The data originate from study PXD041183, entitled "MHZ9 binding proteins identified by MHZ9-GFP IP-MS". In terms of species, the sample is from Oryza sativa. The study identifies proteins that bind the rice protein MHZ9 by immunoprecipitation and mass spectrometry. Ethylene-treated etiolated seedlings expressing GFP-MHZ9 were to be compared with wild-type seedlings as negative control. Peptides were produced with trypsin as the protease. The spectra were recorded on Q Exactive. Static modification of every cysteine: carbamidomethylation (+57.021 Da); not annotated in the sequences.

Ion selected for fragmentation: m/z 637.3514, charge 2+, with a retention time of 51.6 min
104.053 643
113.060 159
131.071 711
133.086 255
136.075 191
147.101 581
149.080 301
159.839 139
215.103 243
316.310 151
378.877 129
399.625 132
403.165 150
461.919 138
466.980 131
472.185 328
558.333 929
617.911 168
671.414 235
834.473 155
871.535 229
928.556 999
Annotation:
558.333	y5
671.414	y6 +I
871.535	y8 +SL
928.556	y9 +G
215.103	b2 +(+42.01)-AT
403.165	b4 +MG
472.185	b5-H2O
104.053	immonium M
Suggested sequence: (+42.01)-ATMGSLIGLVNR - 90%
PTMs: acetylation on the N-terminus
Precursor mass error: +1.8 ppm
Intensity explained: 53%
Measured neutral mass: 1272.688 Da